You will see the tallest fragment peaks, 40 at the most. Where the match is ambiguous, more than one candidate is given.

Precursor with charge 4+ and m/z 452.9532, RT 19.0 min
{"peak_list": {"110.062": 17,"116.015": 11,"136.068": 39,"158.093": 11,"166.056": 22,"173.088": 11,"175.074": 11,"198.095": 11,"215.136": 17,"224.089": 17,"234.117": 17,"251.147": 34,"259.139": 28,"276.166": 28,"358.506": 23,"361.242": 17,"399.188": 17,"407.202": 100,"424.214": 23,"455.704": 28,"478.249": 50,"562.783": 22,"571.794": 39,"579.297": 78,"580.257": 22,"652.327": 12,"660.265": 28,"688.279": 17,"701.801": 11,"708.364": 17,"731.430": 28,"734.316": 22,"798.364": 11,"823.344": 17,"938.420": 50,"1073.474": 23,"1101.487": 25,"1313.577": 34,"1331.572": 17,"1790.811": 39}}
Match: LHGRPGC[Carbamidomethyl]C[Carbamidomethyl]YETAMTR [very high]
Chemical formula: C73H117N25O23S3; Calculated monoisotopic mass: 1807.7916 Da; Mass error: -4.4 ppm; Order taken from the database: L1-H2, G3-C8, T14-R15
Explained peaks: 158.093 is y1-NH3, 251.147 is b2, 259.139 is y2-NH3, 276.166 is y2, 407.202 is y3, 478.249 is y4, 579.297 is y5, 701.801 is b12++, 708.364 is y6, 938.420 is b8, 1073.474 is a9, 1101.487 is b9, 1313.577 is b11-H2O, 1331.572 is b11

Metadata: Protease used: trypsin.